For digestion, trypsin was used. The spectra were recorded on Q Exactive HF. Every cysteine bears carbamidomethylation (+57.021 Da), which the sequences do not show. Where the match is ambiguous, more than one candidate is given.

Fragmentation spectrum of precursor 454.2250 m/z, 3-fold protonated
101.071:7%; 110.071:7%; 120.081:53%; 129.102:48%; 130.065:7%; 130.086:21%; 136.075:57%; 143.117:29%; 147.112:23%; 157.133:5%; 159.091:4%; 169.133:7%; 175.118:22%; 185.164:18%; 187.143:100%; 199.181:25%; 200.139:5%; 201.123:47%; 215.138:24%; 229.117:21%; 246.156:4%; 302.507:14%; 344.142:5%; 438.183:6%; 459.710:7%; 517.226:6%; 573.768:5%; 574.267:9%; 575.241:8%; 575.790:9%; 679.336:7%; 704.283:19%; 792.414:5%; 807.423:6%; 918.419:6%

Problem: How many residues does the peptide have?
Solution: The peptide has 11 residues.

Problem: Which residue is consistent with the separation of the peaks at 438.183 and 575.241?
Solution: Spacing 137.058 -> histidine (H), residue mass 137.059.

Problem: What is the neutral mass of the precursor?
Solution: The expression (m/z − 1.00728) × 3 evaluates to 1359.653 Da.

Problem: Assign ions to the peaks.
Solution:
mz,ion
147.11,y1
438.18,y3
575.24,y4
704.28,y5
918.42,y7
459.71,y7 2+
517.23,y8 2+
573.77,y9 2+
215.14,b2
129.10,y1-H2O
130.09,y1-NH3
187.14,a2
110.07,imm. H

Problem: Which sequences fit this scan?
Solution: TLLDTIEHCMK
Reliability: secure, 99%
Next best: none